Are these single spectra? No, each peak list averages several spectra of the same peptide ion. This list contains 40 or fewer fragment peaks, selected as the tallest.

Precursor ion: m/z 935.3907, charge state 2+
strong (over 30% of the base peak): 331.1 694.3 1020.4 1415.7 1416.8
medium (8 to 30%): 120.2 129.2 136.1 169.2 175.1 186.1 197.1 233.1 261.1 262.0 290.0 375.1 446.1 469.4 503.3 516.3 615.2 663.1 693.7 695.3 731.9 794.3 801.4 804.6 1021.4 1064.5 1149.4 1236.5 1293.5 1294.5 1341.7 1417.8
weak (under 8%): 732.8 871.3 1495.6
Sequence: IFNSDGSEPEMC[+57.0215]GN[+0.9840]GVR
Assignment confidence: firm
Intensity explained: 51%; Cleavages seen: 12 of 16; Order taken from the database: I1-F2, S4-D5, P9-E10, G15-V16
Matched peaks:
- 120.2: immonium F
- 175.1: y1
- 233.1: a2
- 261.1: b2
- 331.1: y3
- 375.1: b3
- 446.1: y4
- 503.3: y5
- 663.1: y6
- 794.3: y7
- 1020.4: y9
- 1021.4: y9 iso1
- 1149.4: y10
- 1236.5: y11
- 1293.5: y12
- 1294.5: y12 iso1
- 1495.6: y14

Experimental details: Derived from Zea mays. Fragmentation type: HCD. The fragment scans are low resolution (about ±0.5 m/z).